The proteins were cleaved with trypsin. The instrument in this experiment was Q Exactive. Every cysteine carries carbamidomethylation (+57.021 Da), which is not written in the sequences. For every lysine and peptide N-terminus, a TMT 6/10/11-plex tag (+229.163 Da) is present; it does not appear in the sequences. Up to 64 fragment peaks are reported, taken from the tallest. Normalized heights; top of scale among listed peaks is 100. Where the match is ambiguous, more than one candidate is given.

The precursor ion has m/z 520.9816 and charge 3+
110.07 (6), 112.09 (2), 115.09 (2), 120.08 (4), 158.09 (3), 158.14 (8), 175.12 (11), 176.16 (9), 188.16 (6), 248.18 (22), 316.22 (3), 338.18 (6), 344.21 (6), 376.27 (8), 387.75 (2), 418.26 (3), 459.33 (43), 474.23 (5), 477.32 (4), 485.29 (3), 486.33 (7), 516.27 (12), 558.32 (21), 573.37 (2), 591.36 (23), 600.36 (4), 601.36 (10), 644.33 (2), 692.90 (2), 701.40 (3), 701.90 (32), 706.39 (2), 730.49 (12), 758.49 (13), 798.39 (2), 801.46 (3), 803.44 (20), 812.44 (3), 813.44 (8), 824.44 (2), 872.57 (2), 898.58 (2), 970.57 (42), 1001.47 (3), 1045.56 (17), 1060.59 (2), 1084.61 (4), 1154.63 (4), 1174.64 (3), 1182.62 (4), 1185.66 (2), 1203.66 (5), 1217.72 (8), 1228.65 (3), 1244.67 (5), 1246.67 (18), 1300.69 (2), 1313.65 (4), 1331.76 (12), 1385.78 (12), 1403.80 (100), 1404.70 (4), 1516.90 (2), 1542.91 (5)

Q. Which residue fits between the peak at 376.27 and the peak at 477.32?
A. gap=101.05; residue=threonine (T); residue mass=101.05

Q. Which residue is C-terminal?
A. Lysine, i.e. K.

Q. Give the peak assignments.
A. y1 = 376.27; y2 = 477.32; y3 = 591.36; y4 = 706.39; y5 = 803.44; y7 = 1217.72; b1 = 344.21; b3 = 758.49; b5 = 970.57; b6 = 1084.61; b7 = 1185.66; y7-H2O++ = 600.36; a1 = 316.22; a3 = 730.49

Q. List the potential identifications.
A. NGKPDNTK
Probability correct: 99%

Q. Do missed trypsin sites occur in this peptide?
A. Zero.

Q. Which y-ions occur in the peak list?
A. y1, y2, y3, y4, y5 and y7.

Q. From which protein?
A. Uncharacterized protein (NEMVEDRAFT_v1g248749, A8DUP4), residues 427 to 434.

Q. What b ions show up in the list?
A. b1, b3, b5, b6 and b7.